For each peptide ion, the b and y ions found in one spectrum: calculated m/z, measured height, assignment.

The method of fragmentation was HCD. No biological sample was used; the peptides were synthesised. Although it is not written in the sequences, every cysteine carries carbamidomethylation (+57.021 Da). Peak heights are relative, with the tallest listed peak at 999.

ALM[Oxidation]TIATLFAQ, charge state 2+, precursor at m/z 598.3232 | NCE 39
147.076[999] [y1]
218.114[526] [y2]
433.212[141] [b4]
332.164[115] [b3]
185.128[88] [b2]
546.296[62] [b5]
365.182[50] [y3]
718.380[32] [b7]
617.333[29] [b6]

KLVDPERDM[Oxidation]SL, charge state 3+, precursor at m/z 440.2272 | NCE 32
456.282[999] [b4]
477.256[795] [b8(2+)]
132.102[561] [y1]
550.774[462] [b9(2+)]
341.255[313] [b3]
219.134[228] [y2]
594.290[219] [b10(2+)]
242.186[215] [b2]
637.297[127] [y5]
432.200[68] [y7(2+)]
766.340[58] [y6]
419.743[57] [b7(2+)]
863.393[47] [y7]
228.644[36] [b4(2+)]

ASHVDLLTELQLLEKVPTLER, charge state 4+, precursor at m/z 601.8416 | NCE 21
615.346[999] [y5]
597.340[484] [b16(3+)]
308.177[318] [y5(2+)]
564.317[317] [b15(3+)]
834.980[291] [y14(2+)]
845.972[221] [b15(2+)]
781.925[217] [b14(2+)]
599.364[214] [y10(2+)]
663.393[199] [y11(2+)]
623.315[178] [b6]
784.456[164] [y13(2+)]
719.935[162] [y12(2+)]
542.822[158] [y9(2+)]
736.399[141] [b7]
604.320[104] [b11(2+)]
540.290[102] [b10(2+)]
660.862[97] [b12(2+)]
966.489[97] [b9]
895.507[89] [b16(2+)]
483.748[86] [b9(2+)]
717.404[69] [b13(2+)]
419.227[60] [b8(2+)]
518.293[60] [y4]
837.446[56] [b8]
556.989[53] [y14(3+)]
368.703[48] [b7(2+)]
486.280[43] [y8(2+)]
480.292[24] [y12(3+)]
417.246[24] [y3]
1079.573[23] [b10]
421.758[19] [y7(2+)]
442.598[19] [y11(3+)]
1562.842[18] [b14]
1207.632[16] [b11]
510.231[14] [b5]
1433.800[13] [b13]
714.414[12] [y6]
1320.716[11] [b12]
395.204[9] [b4]
312.161[9] [b6(2+)]
304.162[8] [y2]
357.711[7] [y6(2+)]
175.119[6] [y1]
296.135[6] [b3]
842.509[5] [y7]
594.684[5] [y15(3+)]
891.522[4] [y15(2+)]
209.126[3] [y3(2+)]

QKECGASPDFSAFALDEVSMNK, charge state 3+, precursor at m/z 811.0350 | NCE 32
479.228[999] [y4]
935.450[928] [y8]
822.366[921] [y7]
1006.487[911] [y9]
261.156[523] [y2]
1153.556[522] [y10]
578.297[362] [y5]
707.339[361] [y6]
392.196[328] [y3]
147.113[283] [y1]
973.404[237] [b9]
1224.593[223] [y11]
761.325[223] [b7]
1311.625[221] [y12]
1278.542[177] [b12]
546.234[173] [b4]
604.256[135] [b11(2+)]
674.293[126] [b6]
386.203[123] [b3]
257.161[112] [b2]
639.775[72] [b12(2+)]

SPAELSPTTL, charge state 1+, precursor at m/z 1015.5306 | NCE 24
585.288[999] [b6]
431.250[614] [y4]
518.282[409] [y5]
498.256[347] [b5]
884.436[217] [b9]
385.172[135] [b4]
783.388[120] [b8]
631.366[93] [y6]
760.409[51] [y7]
682.341[41] [b7]
831.446[30] [y8]
256.129[19] [b3]
233.150[17] [y2]
928.499[16] [y9]
185.092[14] [b2]
334.197[11] [y3]

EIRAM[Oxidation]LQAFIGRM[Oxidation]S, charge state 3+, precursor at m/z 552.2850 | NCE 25
466.208[999] [y4]
579.292[761] [y5]
797.397[729] [y7]
726.360[692] [y6]
465.247[572] [b8(2+)]
429.729[415] [b7(2+)]
929.487[352] [b8]
730.392[226] [b6]
363.684[188] [y6(2+)]
1076.556[170] [b9]
617.308[164] [b5]
858.450[161] [b7]
538.781[153] [b9(2+)]
290.150[149] [y5(2+)]
365.699[118] [b6(2+)]
706.860[84] [y12(2+)]
925.456[64] [y8]
309.157[60] [b5(2+)]
399.202[50] [y7(2+)]
106.050[48] [y1]
243.134[43] [b2]
701.885[38] [b12(2+)]
409.186[29] [y3]
470.272[19] [b4]
253.085[19] [y2]
463.232[19] [y8(2+)]

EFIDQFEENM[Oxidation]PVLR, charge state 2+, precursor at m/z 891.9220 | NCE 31
277.118[999] [b2]
484.324[917] [y4]
1003.488[705] [y8]
1150.556[658] [y9]
874.445[468] [y7]
175.119[400] [y1]
1393.642[354] [y11]
745.403[260] [y6]
288.203[213] [y2]
631.360[168] [y5]
1278.615[137] [y10]
390.202[98] [b3]
505.229[83] [b4]
633.288[77] [b5]
1506.726[74] [y12]
780.356[42] [b6]
909.399[34] [b7]